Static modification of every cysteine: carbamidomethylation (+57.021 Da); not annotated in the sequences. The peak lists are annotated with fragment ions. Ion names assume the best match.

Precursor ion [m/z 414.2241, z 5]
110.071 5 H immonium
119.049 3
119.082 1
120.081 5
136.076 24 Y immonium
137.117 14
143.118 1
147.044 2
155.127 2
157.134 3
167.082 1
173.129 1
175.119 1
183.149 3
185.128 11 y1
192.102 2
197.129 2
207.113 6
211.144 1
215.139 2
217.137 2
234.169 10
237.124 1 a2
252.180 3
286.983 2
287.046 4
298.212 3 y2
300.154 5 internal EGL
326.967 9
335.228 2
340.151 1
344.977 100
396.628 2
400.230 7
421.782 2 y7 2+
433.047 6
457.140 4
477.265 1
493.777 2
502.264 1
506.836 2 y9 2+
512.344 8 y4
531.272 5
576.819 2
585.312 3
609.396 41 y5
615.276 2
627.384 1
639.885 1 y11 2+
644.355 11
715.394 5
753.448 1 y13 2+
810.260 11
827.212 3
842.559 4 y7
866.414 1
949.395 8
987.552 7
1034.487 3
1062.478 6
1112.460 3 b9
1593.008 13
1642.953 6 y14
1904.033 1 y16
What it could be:
* YTCHVQHEGLPK(+8)PLTLR(+10) [very high, 99%]
Modified residues: a heavy SILAC label on K12 and a heavy SILAC label on R17 | Formula: C79[13C]12H145N21[15N]6O25S | Theoretical neutral mass: 2066.0850 Da | Precursor mass error: -0.4 ppm | Explained intensity: 29% | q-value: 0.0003 | Measured neutral mass: 2066.084 Da | Stretches of unproven order: T2-C3, V5-Q6, H7-E8, P11-K12, L14-T15

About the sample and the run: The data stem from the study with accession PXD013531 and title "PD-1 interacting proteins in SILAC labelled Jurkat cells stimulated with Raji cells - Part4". Sample origin: Homo sapiens. Recorded for this sample: strain: Jurkat T cells with heavy-labelled Raji B cells; material: PD-1-OST affinity-purified complexes from cell lysate; extract: Strep-Tactin affinity purification. The peptides result from digestion with trypsin. Recorded on Orbitrap Fusion Lumos. Peaks come from MaxQuant's processed lists, in which most multiply charged fragments are given as 1+.